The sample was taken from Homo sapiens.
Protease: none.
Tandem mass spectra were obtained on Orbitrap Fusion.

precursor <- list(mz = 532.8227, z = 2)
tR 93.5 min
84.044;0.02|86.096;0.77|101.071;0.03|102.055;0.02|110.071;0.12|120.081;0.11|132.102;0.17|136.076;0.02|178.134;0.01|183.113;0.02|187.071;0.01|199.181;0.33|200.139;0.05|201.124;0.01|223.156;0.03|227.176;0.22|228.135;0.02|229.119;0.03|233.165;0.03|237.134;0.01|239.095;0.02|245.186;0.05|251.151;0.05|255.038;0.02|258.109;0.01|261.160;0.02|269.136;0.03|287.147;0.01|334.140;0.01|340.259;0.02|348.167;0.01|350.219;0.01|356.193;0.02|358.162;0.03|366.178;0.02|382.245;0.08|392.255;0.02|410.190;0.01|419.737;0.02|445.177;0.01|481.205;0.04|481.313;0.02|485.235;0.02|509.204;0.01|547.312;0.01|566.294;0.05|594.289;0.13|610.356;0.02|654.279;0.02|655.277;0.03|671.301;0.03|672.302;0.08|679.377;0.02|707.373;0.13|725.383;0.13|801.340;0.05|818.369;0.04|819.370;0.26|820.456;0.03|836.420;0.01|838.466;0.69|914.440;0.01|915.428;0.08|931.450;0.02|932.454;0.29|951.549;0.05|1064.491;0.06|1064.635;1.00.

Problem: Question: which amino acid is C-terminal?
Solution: Leucine or isoleucine, written L/I.

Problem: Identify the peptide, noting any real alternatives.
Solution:
#1 LILDEVHLL [0.99]

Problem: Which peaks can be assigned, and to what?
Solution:
84.04	immonium E-H2O
86.10	immonium L/I
102.06	immonium E
110.07	immonium H
132.10	y1
199.18	a2
201.12	int LD-CO
223.16	int HL-CO
227.18	b2
229.12	int LD
237.13	int VH
245.19	y2
251.15	int HL
340.26	b3
348.17	int EVH-H2O
350.22	int VHL
358.16	int LDE
366.18	int EVH
382.25	y3
419.74	y7^2
481.21	int DEVH
481.31	y4
610.36	y5
707.37	y6-H2O
725.38	y6
820.46	b7
838.47	y7
951.55	y8
1064.64	precursor
Likely interfering peptide: NLQEGEFLL/2 at m/z 531.78, with b2 228.14, b3 356.19, y3 392.26, b4 485.24, b6 671.30, b7 818.37, b8 931.45